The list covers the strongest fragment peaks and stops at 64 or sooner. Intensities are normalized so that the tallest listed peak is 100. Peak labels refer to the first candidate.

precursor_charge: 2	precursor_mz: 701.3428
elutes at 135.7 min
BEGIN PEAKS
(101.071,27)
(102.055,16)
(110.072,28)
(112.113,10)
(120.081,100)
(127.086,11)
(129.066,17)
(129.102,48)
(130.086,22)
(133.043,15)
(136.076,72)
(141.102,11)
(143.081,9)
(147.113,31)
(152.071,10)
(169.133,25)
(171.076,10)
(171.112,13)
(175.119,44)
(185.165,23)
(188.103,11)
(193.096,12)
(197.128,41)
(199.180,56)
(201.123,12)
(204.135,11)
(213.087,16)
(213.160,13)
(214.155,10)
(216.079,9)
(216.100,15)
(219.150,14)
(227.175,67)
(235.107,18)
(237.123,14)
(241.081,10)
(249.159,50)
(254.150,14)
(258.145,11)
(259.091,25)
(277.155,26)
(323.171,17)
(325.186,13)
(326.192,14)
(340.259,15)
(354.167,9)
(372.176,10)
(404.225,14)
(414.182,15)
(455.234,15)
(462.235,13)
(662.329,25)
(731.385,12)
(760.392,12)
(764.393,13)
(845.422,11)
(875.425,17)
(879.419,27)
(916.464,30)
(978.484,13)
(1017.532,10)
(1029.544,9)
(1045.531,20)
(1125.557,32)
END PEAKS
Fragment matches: y1+ 147.113 | y3+ 462.235 | y6+ 760.392 | y7+ 875.425 | y9+ 1045.531 | b2+ 197.128 | b4+ 414.182 | y1-H2O+ 129.102 | y1-NH3+ 130.086 | y2-H2O+ 258.145 | a1+ 112.113 | a2+ 169.133 | immonium Q 101.071 | immonium E 102.055 | immonium C(cam) 133.043
Proposed peptide: [+26.0157]-IGC[+57.0215]GLDGLQWEK
Confidence in the match: 85%
Competing matches: n/a
Modifications: an acetaldehyde adduct on the N-terminus and carbamidomethylation on C3; Precursor mass error: -3.4 ppm; Explained intensity: 24%; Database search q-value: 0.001; Organism: Taeniopygia guttata

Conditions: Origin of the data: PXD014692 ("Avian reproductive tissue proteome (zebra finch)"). Taxonomy: Taeniopygia guttata. The study characterises the germline-restricted chromosome (GRC) of the zebra finch and tests whether GRC-linked gene paralogs are translated. Testes from seven males and ovaries from two females were analysed by gel-fractionated shotgun proteomics, searching for peptides specific to GRC-linked versus autosomal paralogs. Experimental condition: run type: fraction series; extract: RIPA buffer protein extract, SDS-PAGE in-gel tryptic digest. The proteins were cleaved with trypsin. The peptide ions were fragmented by HCD; the mass spectrometer was Q Exactive.